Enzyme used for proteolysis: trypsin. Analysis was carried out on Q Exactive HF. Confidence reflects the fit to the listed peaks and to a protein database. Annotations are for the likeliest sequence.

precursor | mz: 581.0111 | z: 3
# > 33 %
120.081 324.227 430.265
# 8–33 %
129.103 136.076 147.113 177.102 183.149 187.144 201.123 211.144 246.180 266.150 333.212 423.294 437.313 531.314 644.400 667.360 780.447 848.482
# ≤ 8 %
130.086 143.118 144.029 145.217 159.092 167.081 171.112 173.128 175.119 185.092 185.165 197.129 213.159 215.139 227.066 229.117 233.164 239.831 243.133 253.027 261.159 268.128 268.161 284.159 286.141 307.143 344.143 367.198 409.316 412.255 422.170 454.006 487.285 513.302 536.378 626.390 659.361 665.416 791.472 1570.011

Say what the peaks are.
* 120.081 = imm(F)
* 129.103 = y1-H2O
* 130.086 = y1-NH3
* 143.118 = int(LG-CO)
* 147.113 = y1
* 167.081 = int(PS-H2O)
* 171.112 = int(LG)
* 183.149 = a2
* 185.092 = int(PS)
* 185.165 = int(IV-CO)
* 187.144 = int(LT-CO)
* 197.129 = int(LT-H2O)
* 201.123 = int(VE-CO)
* 211.144 = b2
* 213.159 = int(IV)
* 215.139 = int(LT)
* 229.117 = int(VE)
* 233.164 = int(FL-CO)
* 246.180 = y2
* 261.159 = int(FL)
* 266.150 = int(PSV-H2O)
* 284.159 = int(PSV)
* 286.141 = int(DLG)
* 324.227 = b3
* 333.212 = y3
* 344.143 = int(VED)
* 409.316 = a4
* 412.255 = y4-H2O
* 423.294 = int(PIIV)
* 430.265 = y4
* 437.313 = b4
* 513.302 = y5-H2O
* 531.314 = y5
* 536.378 = b5
* 626.390 = y6-H2O
* 644.400 = y6
* 665.416 = b6
* 667.360 = int(PIIVED)
* 780.447 = b7
* 791.472 = y7
* 848.482 = y8

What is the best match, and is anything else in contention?
LPIIVEDLGFLTPSVK - 99%

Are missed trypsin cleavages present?
No site was missed.

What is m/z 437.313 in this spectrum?
Ion b4 is the peak at m/z 437.313: the first 4 residues (LPII), charge 1+.

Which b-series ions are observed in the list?
b2, b3, b4, b5, b6 and b7.